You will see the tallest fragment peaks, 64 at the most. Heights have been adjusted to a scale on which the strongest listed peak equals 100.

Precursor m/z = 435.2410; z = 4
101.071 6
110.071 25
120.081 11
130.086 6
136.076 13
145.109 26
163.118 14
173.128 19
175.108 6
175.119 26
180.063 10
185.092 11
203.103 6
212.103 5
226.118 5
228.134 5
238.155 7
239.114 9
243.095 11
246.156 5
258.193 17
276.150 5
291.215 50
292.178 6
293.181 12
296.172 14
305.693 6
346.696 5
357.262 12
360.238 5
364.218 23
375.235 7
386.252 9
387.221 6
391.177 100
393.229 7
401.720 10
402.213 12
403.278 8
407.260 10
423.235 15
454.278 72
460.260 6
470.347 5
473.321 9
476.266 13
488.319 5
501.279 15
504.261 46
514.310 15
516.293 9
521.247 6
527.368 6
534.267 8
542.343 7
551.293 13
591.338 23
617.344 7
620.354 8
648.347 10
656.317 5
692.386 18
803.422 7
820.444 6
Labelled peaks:
- y1, 291.215
- y2, 454.278
- y3, 591.338
- y3^2, 296.172
- y4, 692.386
- y4^2, 346.696
- y5, 820.444
- y6^2, 460.260
- b1, 276.150
- b2, 391.177
- b3, 504.261
- b4, 617.344
- y5-17, 803.422
- y5-18^2, 401.720
- y5-17^2, 402.213
- a3, 476.266
- int(TT-28), 175.108
- int(TT-18), 185.092
- int(TT), 203.103
- int(VQ), 228.134
- int(TH), 239.114
- imm(Q), 101.071
- imm(H), 110.071
- imm(Y), 136.076
- tag ion, 145.109
What it could be:
  (+144.10)-MDLLTTVQTHYK(+144.10): near certain
Molecular formula: C72[13C]6H128N18[15N]2O22S | Calculated mass: 1736.9375 Da | Cleavages seen: 10 of 11 | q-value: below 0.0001 | Taxon: Mus musculus | Measured neutral mass: 1736.935 Da

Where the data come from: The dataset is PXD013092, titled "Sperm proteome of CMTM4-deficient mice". Organism of origin: Mus musculus. Sample details: material: sperm; itraq mix: Cmtm4 knockout and wild type. Digestion of the proteins employed trypsin. For these measurements the instrument was Q Exactive.